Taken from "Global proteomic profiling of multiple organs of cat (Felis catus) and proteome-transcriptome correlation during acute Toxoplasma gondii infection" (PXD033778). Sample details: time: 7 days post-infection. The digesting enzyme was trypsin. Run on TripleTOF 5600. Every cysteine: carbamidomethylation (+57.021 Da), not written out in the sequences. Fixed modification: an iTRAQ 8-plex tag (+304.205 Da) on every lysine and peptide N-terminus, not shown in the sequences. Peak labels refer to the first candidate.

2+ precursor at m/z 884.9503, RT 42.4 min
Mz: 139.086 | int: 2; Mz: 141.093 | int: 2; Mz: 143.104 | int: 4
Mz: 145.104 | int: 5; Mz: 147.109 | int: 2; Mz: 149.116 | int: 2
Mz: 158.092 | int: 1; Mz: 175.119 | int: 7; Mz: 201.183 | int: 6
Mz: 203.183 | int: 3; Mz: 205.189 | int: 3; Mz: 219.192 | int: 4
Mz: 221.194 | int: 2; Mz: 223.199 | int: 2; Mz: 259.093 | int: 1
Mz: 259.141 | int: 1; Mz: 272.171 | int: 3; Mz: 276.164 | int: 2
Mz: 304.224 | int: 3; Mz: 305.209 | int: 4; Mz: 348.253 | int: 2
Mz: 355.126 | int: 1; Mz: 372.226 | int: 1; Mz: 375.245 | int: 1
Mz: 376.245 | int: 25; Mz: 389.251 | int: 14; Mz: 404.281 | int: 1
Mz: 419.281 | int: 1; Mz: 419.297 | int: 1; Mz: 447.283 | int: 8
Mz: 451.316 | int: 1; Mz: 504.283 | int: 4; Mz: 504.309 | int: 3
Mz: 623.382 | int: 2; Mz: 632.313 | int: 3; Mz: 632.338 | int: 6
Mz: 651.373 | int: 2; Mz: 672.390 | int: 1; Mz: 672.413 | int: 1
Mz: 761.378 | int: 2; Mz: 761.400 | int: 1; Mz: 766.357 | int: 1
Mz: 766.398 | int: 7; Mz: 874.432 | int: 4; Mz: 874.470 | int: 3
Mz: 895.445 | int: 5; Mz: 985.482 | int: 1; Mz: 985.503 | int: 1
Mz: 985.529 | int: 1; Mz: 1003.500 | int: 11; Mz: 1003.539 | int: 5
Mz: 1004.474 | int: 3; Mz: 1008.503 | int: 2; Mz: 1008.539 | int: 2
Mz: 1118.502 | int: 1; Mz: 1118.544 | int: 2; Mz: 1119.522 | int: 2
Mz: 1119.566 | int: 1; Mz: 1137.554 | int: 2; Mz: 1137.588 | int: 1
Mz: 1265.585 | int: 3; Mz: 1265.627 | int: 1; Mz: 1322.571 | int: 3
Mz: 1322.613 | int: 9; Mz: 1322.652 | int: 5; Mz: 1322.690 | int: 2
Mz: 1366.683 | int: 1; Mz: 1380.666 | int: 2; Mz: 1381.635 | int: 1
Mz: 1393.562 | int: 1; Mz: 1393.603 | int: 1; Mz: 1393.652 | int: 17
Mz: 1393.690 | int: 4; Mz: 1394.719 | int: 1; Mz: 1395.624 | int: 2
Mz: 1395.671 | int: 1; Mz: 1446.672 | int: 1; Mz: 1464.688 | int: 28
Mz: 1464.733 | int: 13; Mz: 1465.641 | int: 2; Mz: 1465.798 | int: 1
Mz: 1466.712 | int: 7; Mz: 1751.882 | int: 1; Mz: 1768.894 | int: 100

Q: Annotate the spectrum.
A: [(175.119, "y1 +R"), (276.164, "y2 +T"), (389.251, "y3 +L"), (504.283, "y4 +D"), (632.338, "y5 +Q"), (761.378, "y6 +E"), (874.470, "y7 +I"), (1003.500, "y8 +E"), (1118.544, "y9 +D"), (1265.585, "y10 +F"), (1322.613, "y11 +G"), (1393.652, "y12 +A"), (376.245, "b1 +A"), (447.283, "b2 +A"), (504.309, "b3 +G"), (651.373, "b4 +F"), (766.398, "b5 +D"), (895.445, "b6 +E"), (1008.539, "b7 +I"), (1137.588, "b8 +E"), (1265.627, "b9 +Q"), (1380.666, "b10 +D"), (158.092, "y1-NH3"), (259.141, "y2-NH3"), (372.226, "y3-NH3"), (985.503, "y8-H2O"), (1119.566, "b8-H2O"), (348.253, "a1"), (419.297, "a2"), (623.382, "a4"), (1768.894, "precursor")]

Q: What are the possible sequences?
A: AAGFDEIEQDLTR [almost certain]

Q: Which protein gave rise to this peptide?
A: RNA helicase (DNAI3, A0ABI7X8E1), residues 535 to 547.

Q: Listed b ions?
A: b1, b2, b3, b4, b5, b6, b7, b8, b9 and b10.

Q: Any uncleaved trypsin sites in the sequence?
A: None present.

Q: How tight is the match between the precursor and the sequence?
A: Calculated m/z 884.9546 implies an error of -4.8 ppm.